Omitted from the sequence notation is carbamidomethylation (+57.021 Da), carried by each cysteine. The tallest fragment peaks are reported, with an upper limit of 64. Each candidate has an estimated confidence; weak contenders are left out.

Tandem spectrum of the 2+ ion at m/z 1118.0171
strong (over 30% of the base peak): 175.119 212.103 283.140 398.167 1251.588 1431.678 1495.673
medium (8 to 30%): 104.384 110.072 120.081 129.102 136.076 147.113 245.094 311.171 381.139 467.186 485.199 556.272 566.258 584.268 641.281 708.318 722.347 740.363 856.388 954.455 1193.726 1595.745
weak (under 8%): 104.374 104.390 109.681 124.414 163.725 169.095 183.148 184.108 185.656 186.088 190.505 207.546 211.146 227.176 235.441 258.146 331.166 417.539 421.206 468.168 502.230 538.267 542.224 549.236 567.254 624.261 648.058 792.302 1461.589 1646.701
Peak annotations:
- y1, 175.12
- y6, 708.32
- y8, 954.46
- y11, 1251.59
- y13, 1495.67
- b8, 740.36
- y4-H2O, 502.23
- y13-CH4SO, 1431.68
- b7-NH3, 624.26
- b8-H2O, 722.35
- a2, 129.10
- int. PNA, 283.14
- int. VPN, 311.17
- int. PNAD, 398.17
- int. PNADS, 485.20
- int. PNADSV, 584.27
- F immonium, 120.08
Putative peptide: GVPNADSVPM[Oxidation]PAEVFSTESER
Match confidence: 0.90
PTMs: oxidation on M10
Chemical formula: C94H147N25O36S
Calculated monoisotopic mass: 2234.0161 Da
Precursor error: +1.6 ppm
Intensity explained: 54%
Backbone bonds with an ion: 5 of 20
Protein match: Trigger factor (tig, Q7WK84)
Protein positions: 328-348
Taxon: Bordetella bronchiseptica
Residues whose order the peaks leave open: G1-V8, P9-M10, P11-E13, V14-F15, S16-E20

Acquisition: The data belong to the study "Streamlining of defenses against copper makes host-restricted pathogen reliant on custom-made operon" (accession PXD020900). Derived from Bordetella bronchiseptica. Sample details: material: cells; medium: Stainer-Scholte medium. The digesting enzyme was trypsin. MS used: Q Exactive.